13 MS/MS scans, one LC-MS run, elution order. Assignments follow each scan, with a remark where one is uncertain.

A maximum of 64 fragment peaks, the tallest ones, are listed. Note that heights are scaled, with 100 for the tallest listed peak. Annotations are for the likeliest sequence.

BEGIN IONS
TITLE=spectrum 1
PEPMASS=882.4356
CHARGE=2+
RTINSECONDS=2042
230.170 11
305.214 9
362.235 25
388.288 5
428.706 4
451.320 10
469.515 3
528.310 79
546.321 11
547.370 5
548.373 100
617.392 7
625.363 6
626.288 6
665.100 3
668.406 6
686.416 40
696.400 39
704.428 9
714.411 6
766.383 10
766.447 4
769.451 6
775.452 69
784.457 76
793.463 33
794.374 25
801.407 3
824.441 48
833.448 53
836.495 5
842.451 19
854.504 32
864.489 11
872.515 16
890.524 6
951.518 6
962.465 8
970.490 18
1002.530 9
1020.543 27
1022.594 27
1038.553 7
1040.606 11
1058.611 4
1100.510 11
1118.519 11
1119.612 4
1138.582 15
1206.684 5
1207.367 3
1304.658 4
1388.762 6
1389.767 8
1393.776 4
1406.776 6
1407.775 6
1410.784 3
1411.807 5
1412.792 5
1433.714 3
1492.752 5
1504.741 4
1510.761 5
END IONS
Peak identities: 451.320: y1 +K[TMTpro]; 548.373: y2 +P; 970.490: y6; 1138.582: y8 +PA; 362.235: b1 +[TMTpro]-G; 626.288: b3 +PS[Phospho]; 794.374: b5 +PA; 962.465: b7 +PA; 617.392: y3-H3PO4; 704.428: y4-H3PO4; 428.706: y5-NH3++; 872.515: y6-H3PO4; 1040.606: y8-H3PO4; 1304.658: y10-H3PO4; 528.310: b3-H3PO4; 625.363: b4-H3PO4; 696.400: b5-H3PO4; 864.489: b7-H3PO4; 951.518: b8-H3PO4; 1118.519: b9-H3PO4; 766.383: a5; 833.448: precursor-H3PO4++; 305.214: tag ion
Peptide call: [TMTpro]-GPS[Phospho]PAPASS[Phospho]PK[TMTpro], confident

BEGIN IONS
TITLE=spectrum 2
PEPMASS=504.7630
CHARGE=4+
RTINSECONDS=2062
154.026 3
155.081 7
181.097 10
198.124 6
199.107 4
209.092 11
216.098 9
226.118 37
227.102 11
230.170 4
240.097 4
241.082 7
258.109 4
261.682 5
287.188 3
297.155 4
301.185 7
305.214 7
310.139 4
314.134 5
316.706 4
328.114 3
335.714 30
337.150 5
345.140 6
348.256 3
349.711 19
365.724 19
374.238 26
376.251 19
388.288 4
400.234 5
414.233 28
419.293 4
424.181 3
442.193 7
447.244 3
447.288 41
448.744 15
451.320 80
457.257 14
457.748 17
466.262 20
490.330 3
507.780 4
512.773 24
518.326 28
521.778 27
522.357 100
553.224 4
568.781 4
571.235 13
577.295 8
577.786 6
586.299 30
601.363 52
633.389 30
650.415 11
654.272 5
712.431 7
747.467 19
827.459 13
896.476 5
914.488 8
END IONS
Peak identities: 451.320: y1 +K[TMTpro]; 522.357: y2 +A; 261.682: y2++; 650.415: y3 +Q; 747.467: y4 +P; 374.238: y4++; 376.251: b1 +[TMTpro]-A; 447.288: b2 +A; 518.326: b3 +A; 633.389: y3-NH3; 365.724: y4-NH3++; 601.363: b4-H3PO4; 827.459: b6-H3PO4; 914.488: b7-H3PO4; 348.256: a1; 419.293: a2; 490.330: a3; 198.124: internal PQ-CO; 199.107: internal PE-CO; 209.092: internal PE-H2O; 216.098: internal SQ; 226.118: internal PQ; 227.102: internal PE; 240.097: internal QE-H2O; 258.109: internal QE; 297.155: internal PQA; 314.134: internal PES; 345.140: internal ESQ; 442.193: internal PESQ; 571.235: internal PESQE; 305.214: tag ion
Peptide call: [TMTpro]-AAAT[Phospho]PESQEPQAK[TMTpro], confident

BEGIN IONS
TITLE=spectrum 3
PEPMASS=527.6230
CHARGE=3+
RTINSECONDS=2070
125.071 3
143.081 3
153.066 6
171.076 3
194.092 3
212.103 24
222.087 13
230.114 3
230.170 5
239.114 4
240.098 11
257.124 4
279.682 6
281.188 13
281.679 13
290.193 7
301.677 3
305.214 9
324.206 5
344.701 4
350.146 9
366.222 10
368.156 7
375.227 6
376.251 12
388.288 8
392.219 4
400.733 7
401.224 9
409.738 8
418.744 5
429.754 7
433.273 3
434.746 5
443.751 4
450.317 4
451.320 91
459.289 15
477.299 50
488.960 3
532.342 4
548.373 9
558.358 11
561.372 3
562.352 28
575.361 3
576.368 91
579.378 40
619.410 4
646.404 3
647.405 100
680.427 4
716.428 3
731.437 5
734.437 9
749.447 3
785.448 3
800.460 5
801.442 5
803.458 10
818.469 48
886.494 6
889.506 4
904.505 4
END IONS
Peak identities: 451.320: y1 +K[TMTpro]; 579.378: y2 +Q; 290.193: y2++; 680.427: y3 +T; 376.251: b1 +[TMTpro]-A; 477.299: b2 +T; 576.368: b3 +V; 647.405: b4 +A; 734.437: b5 +S; 561.372: y2-H2O; 562.352: y2-NH3; 281.679: y2-NH3++; 749.447: y4-H3PO4; 375.227: y4-H3PO4++; 418.744: y5-H3PO4++; 459.289: b2-H2O; 558.358: b3-H2O; 716.428: b5-H2O; 803.458: b6-H3PO4; 904.505: b7-H3PO4; 548.373: a3; 619.410: a4; 212.103: internal TQ-H2O; 230.114: internal TQ; 305.214: tag ion
Peptide call: [TMTpro]-ATVASS[Phospho]TQK[TMTpro], probable

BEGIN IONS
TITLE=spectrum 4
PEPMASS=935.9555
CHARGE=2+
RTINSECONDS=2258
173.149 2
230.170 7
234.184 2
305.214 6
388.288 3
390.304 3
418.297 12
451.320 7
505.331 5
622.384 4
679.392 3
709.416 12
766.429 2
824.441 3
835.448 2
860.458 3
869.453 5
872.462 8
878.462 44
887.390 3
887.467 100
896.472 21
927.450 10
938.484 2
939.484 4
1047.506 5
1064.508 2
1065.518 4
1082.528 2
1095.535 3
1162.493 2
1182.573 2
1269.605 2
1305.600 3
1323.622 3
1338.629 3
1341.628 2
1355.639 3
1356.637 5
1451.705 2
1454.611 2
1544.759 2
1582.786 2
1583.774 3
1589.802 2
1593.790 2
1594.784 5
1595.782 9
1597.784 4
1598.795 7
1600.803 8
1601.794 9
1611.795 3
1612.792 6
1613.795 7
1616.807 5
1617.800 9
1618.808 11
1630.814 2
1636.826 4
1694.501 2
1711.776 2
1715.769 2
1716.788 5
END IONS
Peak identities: 451.320: y1 +K[TMTpro]; 622.384: y3 +GN; 709.416: y4 +S; 824.441: y5 +D; 938.484: y6 +N; 418.297: b1 +[TMTpro]-L; 505.331: b2 +S; 679.392: b4 +SS; 766.429: b5 +S; 1162.493: b8 +S[Phospho]ND; 1355.639: y11-H3PO4; 835.448: b6-H3PO4; 1064.508: b8-H3PO4; 390.304: a1; 927.450: precursor-NH3++; 305.214: tag ion
Peptide call: [TMTpro]-LSSSSS[Phospho]NDSGNK[TMTpro], probable; or [TMTpro]-LSSSS[Phospho]SNDSGNK[TMTpro], unlikely

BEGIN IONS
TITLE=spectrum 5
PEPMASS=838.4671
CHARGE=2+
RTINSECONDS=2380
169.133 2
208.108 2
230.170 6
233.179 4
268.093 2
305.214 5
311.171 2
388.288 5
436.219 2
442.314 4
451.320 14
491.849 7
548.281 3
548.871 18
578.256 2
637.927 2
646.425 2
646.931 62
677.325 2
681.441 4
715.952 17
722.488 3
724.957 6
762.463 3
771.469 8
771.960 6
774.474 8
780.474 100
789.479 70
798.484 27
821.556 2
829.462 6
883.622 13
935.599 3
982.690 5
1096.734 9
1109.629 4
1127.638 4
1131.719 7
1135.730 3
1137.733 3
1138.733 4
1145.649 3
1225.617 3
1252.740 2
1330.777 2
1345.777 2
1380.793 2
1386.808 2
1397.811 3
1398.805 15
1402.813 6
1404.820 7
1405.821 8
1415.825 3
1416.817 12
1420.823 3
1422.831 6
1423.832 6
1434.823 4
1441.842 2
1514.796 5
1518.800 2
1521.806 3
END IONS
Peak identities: 451.320: y1 +K[TMTpro]; 883.622: y2 +K[TMTpro]; 982.690: y3 +V; 1096.734: y4 +N; 548.871: y4++; 646.931: y6++ +PV; 1225.617: b8; 1441.842: y7-H2O; 681.441: y7-H3PO4++; 724.957: y8-H3PO4++; 1127.638: b8-H3PO4; 789.479: precursor-H3PO4++; 829.462: precursor-H2O++; 311.171: internal PVN; 646.425: internal NVK[TMTpro]; 305.214: tag ion
Peptide call: [Acetyl]-SSS[Phospho]PVNVK[TMTpro]K[TMTpro], confident

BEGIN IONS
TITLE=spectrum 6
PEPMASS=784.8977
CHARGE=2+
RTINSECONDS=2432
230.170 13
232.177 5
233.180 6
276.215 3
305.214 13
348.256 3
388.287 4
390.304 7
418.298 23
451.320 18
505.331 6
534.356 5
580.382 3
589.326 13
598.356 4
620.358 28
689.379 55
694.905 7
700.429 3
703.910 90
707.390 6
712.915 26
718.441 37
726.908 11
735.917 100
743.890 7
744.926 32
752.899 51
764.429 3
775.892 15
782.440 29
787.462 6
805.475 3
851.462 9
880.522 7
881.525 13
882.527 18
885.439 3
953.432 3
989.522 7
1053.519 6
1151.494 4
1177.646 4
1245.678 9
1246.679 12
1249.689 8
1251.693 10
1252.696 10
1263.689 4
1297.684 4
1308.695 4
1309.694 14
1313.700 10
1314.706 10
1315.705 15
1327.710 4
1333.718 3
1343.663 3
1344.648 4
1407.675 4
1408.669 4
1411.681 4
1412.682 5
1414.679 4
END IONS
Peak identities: 451.320: y1 +K[TMTpro]; 598.356: y2 +M[Oxidation]; 782.440: y4 +PS; 1151.494: y7 +SDS[Phospho]; 418.298: b1 +[TMTpro]-L; 505.331: b2 +S; 620.358: b3 +D; 534.356: y2-CH4SO; 718.441: y4-CH4SO; 764.429: y4-H2O; 851.462: y5-H3PO4; 885.439: y5-CH4SO; 1053.519: y7-H3PO4; 689.379: b4-H3PO4; 953.432: b6-H2O; 390.304: a1; 735.917: precursor-H3PO4++; 752.899: precursor-CH4SO++; 775.892: precursor-H2O++; 305.214: tag ion
Peptide call: [TMTpro]-LSDS[Phospho]PSM[Oxidation]K[TMTpro], confident

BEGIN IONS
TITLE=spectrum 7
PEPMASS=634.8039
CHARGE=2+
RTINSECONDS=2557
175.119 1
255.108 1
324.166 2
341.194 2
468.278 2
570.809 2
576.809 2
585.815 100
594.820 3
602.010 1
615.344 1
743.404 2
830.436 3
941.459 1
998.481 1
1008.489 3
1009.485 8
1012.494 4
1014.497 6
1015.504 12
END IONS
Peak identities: 175.119: y1 +R; 468.278: b1 +[TMTpro]-Y; 615.344: b2 +F; 743.404: b3 +Q; 830.436: b4 +S; 341.194: y3-H3PO4; 585.815: precursor-H3PO4++
Peptide call: [TMTpro]-YFQSPS[Phospho]R, probable

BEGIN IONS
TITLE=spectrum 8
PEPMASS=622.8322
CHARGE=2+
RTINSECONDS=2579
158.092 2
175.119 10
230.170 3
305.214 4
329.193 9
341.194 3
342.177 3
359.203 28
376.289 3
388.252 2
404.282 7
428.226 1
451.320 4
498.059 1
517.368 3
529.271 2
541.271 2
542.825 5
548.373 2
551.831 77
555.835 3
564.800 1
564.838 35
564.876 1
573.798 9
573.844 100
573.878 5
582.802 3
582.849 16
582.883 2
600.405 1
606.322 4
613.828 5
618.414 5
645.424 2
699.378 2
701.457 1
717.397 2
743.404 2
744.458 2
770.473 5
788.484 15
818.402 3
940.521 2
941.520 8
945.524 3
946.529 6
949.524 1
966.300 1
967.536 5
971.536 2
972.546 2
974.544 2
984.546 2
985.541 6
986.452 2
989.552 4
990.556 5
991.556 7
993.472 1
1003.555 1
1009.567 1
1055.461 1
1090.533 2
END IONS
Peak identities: 175.119: y1 +R; 359.203: y3 +PS; 404.282: b1 +[TMTpro]-V; 517.368: b2 +L; 618.414: b3 +T; 158.092: y1-NH3; 341.194: y3-H2O; 342.177: y3-NH3; 428.226: y4-H3PO4; 529.271: y5-H3PO4; 743.404: y7-H3PO4; 600.405: b3-H2O; 701.457: b4-H2O; 788.484: b5-H3PO4; 376.289: a1; 573.844: precursor-H3PO4++; 613.828: precursor-H2O++; 305.214: tag ion
Peptide call: [TMTpro]-VLTTS[Phospho]PSR, probable

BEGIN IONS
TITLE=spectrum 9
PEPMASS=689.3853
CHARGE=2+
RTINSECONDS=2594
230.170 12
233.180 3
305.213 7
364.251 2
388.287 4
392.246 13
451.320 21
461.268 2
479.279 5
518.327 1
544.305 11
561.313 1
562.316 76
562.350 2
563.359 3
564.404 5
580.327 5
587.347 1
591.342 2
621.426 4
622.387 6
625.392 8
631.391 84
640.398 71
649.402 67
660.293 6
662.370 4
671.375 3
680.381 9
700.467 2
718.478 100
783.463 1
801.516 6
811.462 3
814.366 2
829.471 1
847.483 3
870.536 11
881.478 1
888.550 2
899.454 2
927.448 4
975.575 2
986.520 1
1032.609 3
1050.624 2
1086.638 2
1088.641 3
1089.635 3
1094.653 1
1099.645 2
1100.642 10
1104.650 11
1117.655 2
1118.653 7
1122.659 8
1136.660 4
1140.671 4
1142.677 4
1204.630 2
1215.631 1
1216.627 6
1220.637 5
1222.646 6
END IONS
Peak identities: 451.320: y1 +K[TMTpro]; 564.404: y2 +L; 621.426: y3 +G; 718.478: y4 +P; 986.520: y6 +ST[Phospho]; 392.246: b1 +[TMTpro]-S; 479.279: b2 +S; 660.293: b3 +T[Phospho]; 814.366: b5 +PG; 927.448: b6 +L; 700.467: y4-H2O; 801.516: y5-H3PO4; 881.478: y5-H2O; 888.550: y6-H3PO4; 461.268: b2-H2O; 562.316: b3-H3PO4; 829.471: b6-H3PO4; 364.251: a1; 899.454: a6; 640.398: precursor-H3PO4++; 680.381: precursor-H2O++; 305.213: tag ion
Peptide call: [TMTpro]-SST[Phospho]PGLK[TMTpro], confident

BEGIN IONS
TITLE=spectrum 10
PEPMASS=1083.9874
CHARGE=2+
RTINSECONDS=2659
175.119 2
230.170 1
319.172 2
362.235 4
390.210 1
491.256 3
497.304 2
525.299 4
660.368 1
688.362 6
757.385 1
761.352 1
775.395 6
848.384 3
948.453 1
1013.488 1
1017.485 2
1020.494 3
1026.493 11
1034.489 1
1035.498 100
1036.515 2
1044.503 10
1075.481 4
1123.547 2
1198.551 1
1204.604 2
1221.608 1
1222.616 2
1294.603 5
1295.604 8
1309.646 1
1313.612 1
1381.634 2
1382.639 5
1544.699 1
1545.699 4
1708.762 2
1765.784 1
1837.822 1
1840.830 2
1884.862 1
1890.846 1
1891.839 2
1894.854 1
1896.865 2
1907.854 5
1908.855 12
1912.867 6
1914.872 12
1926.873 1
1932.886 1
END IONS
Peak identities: 175.119: y1 +R; 319.172: y3 +GS; 390.210: y4 +A; 491.256: y5 +T; 362.235: b1 +[TMTpro]-G; 525.299: b2 +Y; 688.362: b3 +Y; 775.395: b4 +S; 1221.608: b8; 761.352: y9-H3PO4; 848.384: y10-H3PO4; 1034.489: y12-H3PO4; 1294.603: y14-H3PO4; 1381.634: y15-H3PO4; 1544.699: y16-H3PO4; 757.385: b4-H2O; 497.304: a2; 660.368: a3; 1075.481: precursor-NH3++; 1295.604: y14-H3PO4 M+1
Peptide call: [TMTpro]-GYYSPYSVSGS[Phospho]GSTAGSR, possible; or [TMTpro]-GYYSPYSVSGSGS[Phospho]TAGSR, possible; or [TMTpro]-GYYSPYSVS[Phospho]GSGSTAGSR, unlikely

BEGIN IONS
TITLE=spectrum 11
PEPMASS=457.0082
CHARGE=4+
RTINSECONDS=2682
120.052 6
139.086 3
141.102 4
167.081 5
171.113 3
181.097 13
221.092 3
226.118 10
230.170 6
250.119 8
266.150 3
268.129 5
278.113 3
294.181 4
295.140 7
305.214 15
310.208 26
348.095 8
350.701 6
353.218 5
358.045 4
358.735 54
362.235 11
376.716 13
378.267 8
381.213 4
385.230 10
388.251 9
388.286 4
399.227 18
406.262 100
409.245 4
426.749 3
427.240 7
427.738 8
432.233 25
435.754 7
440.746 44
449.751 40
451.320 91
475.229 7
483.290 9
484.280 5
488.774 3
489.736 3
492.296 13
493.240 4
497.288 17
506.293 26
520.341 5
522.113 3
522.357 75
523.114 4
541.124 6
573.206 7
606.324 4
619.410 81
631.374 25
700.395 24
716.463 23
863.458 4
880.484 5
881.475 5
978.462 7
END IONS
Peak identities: 451.320: y1 +K[TMTpro]; 522.357: y2 +A; 619.410: y3 +P; 310.208: y3++; 716.463: y4 +P; 358.735: y4++; 406.262: b1 +[TMTpro]-T; 631.374: b3 +PQ; 700.395: b4-H3PO4; 978.462: b6-H2O; 378.267: a1; 226.118: internal PQ; 266.150: internal PPA; 409.245: internal PTLP; 305.214: tag ion
Peptide call: [TMTpro]-TPQS[Phospho]PTLPPAK[TMTpro], confident

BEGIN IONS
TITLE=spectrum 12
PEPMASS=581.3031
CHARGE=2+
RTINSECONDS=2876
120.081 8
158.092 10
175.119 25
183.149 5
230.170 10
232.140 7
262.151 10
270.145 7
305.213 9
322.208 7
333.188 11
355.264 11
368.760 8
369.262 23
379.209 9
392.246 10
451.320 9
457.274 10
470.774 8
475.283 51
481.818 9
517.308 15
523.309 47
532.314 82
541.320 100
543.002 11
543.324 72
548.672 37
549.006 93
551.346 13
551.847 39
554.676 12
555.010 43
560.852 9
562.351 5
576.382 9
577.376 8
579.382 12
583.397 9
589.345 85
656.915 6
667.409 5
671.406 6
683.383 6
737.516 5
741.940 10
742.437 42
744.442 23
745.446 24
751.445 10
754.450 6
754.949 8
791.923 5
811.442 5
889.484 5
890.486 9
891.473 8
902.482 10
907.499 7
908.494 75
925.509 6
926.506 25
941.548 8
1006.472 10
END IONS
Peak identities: 175.119: y1 +R; 232.140: y2 +G; 379.209: y3 +F; 589.345: y5 +PL; 392.246: b1 +[TMTpro]-S; 158.092: y1-NH3; 475.283: b2-H3PO4; 532.314: precursor-H3PO4++; 120.081: F immonium; 305.213: tag ion
Peptide call: [TMTpro]-ST[Phospho]PLFGR, confident

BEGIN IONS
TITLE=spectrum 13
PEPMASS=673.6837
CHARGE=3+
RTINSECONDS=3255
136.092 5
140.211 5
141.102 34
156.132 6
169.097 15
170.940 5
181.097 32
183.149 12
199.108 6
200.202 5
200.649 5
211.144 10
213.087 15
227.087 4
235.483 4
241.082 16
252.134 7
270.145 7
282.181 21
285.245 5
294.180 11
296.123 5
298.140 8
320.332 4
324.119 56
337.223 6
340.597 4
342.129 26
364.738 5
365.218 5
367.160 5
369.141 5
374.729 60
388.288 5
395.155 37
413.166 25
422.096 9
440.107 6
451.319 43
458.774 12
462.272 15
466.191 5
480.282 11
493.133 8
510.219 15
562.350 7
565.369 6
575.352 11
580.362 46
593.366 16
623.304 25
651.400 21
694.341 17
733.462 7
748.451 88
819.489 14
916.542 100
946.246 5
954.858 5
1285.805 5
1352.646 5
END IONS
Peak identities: 451.319: y1 +K[TMTpro]; 580.362: y2 +E; 651.400: y3 +A; 748.451: y4 +P; 374.729: y4++; 819.489: y5 +A; 916.542: y6 +P; 458.774: y6++; 440.107: b3 +[Acetyl]-S[Phospho]ET; 562.350: y2-H2O; 241.082: b2-H3PO4; 342.129: b3-H3PO4; 422.096: b3-H2O; 413.166: b4-H3PO4; 493.133: b4-H2O; 510.219: b5-H3PO4; 623.304: b6-H3PO4; 694.341: b7-H3PO4; 141.102: internal AP-CO; 169.097: internal AP; 181.097: internal PT-H2O; 183.149: internal PL-CO; 199.108: internal PT; 211.144: internal PL; 252.134: internal TAP-H2O; 270.145: internal TAP; 282.181: internal APL; 298.140: internal PAE; 480.282: internal PLAPT; 593.366: internal PLAPTI
Peptide call: [Acetyl]-S[Phospho]ETAPLAPTIPAPAEK[TMTpro], probable

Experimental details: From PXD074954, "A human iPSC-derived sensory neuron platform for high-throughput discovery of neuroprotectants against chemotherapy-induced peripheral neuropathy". Organism(s): Homo sapiens. The study builds a human iPSC-derived sensory neuron model of paclitaxel-induced axon degeneration and screens kinase inhibitors for neuroprotection, identifying STE20 kinases (MAP4K4, MINK1, TNIK) as targets. This dataset holds the 24 high-pH reversed-phase fractions of one TMTpro 18plex phosphoproteome multiplex, in which the compared conditions are mixed within each run. Experimental condition: run type: fraction series; extract: Fe-NTA phosphopeptide enrichment; fraction: 12. Protease used: trypsin. Instrument = Orbitrap Ascend; fragmentation = HCD.